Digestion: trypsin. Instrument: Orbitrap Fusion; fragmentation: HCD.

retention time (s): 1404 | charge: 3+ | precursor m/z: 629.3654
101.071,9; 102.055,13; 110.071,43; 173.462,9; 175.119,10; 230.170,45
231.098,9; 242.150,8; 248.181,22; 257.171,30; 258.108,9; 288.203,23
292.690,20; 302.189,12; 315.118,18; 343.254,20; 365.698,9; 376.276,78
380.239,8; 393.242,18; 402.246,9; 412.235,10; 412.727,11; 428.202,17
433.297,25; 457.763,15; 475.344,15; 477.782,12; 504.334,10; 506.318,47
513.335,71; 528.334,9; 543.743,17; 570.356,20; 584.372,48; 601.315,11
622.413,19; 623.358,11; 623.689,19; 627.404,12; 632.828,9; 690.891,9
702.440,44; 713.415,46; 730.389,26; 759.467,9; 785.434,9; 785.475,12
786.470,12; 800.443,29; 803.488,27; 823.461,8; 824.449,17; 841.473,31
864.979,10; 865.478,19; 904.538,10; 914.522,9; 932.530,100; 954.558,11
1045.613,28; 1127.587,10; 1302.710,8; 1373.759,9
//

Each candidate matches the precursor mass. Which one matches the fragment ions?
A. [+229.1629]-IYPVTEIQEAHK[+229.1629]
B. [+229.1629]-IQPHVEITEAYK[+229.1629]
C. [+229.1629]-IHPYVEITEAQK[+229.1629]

Best fit: A
A count of matched b and y ions gives 18 for A, 2 for B and 3 for C.

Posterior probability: 0.99
Fragment annotation: [(932.53, "b6"), (376.28, "y1"), (513.34, "y2"), (584.37, "y3"), (506.32, "b2"), (713.42, "y4"), (230.17, "cleaved tag"), (702.44, "b4"), (110.07, "imm H"), (841.47, "y5"), (257.17, "y2++"), (1045.61, "b7"), (803.49, "b5"), (292.69, "y3++"), (343.25, "b1"), (623.69, "precursor-NH3+++"), (824.45, "y5-NH3"), (102.06, "imm E"), (477.78, "y6++"), (785.48, "b5-H2O"), (954.56, "y6"), (412.73, "y5-NH3++"), (623.36, "precursor-H2O+++"), (412.24, "y5-H2O++"), (904.54, "a6"), (258.11, "int(QE)"), (914.52, "b6-H2O"), (690.89, "y10++"), (231.10, "int(TE)"), (101.07, "imm Q"), (1373.76, "b10"), (823.46, "y5-H2O"), (1302.71, "b9"), (242.15, "int(IQ)")]